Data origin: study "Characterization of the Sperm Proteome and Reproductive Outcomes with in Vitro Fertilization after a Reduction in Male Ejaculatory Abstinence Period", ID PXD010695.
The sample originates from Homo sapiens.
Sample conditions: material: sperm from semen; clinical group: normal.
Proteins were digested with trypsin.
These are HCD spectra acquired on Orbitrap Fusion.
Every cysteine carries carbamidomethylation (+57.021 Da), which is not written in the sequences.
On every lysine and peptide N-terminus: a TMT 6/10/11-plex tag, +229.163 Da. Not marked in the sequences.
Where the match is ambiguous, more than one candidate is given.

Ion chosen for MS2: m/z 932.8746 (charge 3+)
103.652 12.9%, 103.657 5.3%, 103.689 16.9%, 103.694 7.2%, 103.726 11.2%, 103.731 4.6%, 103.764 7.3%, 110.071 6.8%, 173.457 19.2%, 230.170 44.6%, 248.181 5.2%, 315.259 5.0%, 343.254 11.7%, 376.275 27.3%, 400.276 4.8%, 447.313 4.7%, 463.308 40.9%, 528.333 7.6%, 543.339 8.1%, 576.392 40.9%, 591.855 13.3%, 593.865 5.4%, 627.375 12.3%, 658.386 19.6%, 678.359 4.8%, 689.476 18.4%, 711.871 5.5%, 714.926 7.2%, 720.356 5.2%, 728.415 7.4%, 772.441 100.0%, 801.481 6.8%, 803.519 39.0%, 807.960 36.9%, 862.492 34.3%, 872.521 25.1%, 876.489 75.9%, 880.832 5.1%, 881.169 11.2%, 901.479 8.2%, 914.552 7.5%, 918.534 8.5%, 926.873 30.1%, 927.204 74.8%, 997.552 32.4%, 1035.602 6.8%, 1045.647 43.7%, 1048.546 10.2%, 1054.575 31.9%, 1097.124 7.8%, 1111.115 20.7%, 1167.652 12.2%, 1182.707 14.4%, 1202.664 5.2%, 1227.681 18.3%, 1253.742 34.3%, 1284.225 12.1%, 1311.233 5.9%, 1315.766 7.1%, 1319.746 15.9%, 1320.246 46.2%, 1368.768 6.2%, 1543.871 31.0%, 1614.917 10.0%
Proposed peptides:
- LGQAEKTELDAHLENLLSK: very strong
Formula: C115[13C]12H213N28[15N]3O38 | Error: +0.7 ppm | Intensity explained: 74% | Cleavages seen: 16 of 18 | Precursor neutral mass: 2795.602 Da
Peak identities:
ion	m/z
imm. H	110.071
intact tag	230.170
a(1)	315.259
b(1)	343.254
y(1)	376.275
b(2)	400.276
y(2)	463.308
b(3)	528.333
b(6)(2+)	543.339
y(3)	576.392
y(8)(2+)	591.855
b(7)(2+)	593.865
y(9)(2+)	627.375
b(8)(2+)	658.386
y(4)	689.476
b(9)(2+)	714.926
b(5)	728.415
b(10)(2+)	772.441
y(5)	803.519
b(11)(2+)	807.960
b(12)(2+)	876.489
y(6)-H2O	914.552
parent-H2O(3+)	926.873
parent-NH3(3+)	927.204
b(14)(2+)	997.552
y(7)	1045.647
b(15)(2+)	1054.575
b(16)(2+)	1111.115
b(17)(2+)	1167.652
y(8)	1182.707
b(18)-NH3(2+)	1202.664
y(18)(2+)	1227.681
y(9)	1253.742
b(8)	1315.766
y(10)	1368.768
b(10)	1543.871
b(11)	1614.917